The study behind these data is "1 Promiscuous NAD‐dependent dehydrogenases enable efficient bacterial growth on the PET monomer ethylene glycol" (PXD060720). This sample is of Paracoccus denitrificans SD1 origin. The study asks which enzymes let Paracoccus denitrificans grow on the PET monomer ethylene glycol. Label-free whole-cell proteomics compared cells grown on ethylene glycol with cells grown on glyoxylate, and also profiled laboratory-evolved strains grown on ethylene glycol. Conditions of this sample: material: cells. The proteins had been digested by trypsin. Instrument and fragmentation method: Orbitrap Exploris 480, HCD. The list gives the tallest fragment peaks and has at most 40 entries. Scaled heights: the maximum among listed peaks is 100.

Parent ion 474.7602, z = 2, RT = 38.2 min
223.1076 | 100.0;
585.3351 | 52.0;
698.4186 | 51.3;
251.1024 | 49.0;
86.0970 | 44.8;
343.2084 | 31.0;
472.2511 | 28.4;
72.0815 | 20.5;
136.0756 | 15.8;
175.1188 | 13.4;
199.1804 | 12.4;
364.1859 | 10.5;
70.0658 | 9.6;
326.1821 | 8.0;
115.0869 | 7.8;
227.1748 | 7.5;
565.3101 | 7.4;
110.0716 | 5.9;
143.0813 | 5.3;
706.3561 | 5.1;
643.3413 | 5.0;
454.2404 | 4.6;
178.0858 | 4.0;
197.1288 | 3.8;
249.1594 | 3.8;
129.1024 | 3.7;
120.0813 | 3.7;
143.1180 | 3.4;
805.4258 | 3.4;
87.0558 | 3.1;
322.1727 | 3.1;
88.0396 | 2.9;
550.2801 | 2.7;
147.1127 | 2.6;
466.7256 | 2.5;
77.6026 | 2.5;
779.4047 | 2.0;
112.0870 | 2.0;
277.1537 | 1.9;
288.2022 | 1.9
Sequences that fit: {"SYLLEPAR": 0.99}
Calculated monoisotopic mass: 947.5076 Da; Cleavages seen: 5 of 7; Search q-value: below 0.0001; From protein: Phenylalanine--tRNA ligase beta subunit (pheT, A1B4B0); Protein positions: 408-415; Species: Paracoccus denitrificans; Measured neutral mass: 947.506 Da; Order taken from the database: S1-Y2, P6-A7
Interpreted peaks: 70.0658: imm. P, 86.0970: imm. L/I, 112.0870: imm. R-NH3, 136.0756: imm. Y, 175.1188: y1, 199.1804: internal LL-CO, 223.1076: a2, 227.1748: internal LL, 249.1594: internal YL-CO, 251.1024: b2, 277.1537: internal YL, 326.1821: y3-NH3, 343.2084: y3, 364.1859: b3, 454.2404: y4-H2O, 472.2511: y4, 585.3351: y5, 698.4186: y6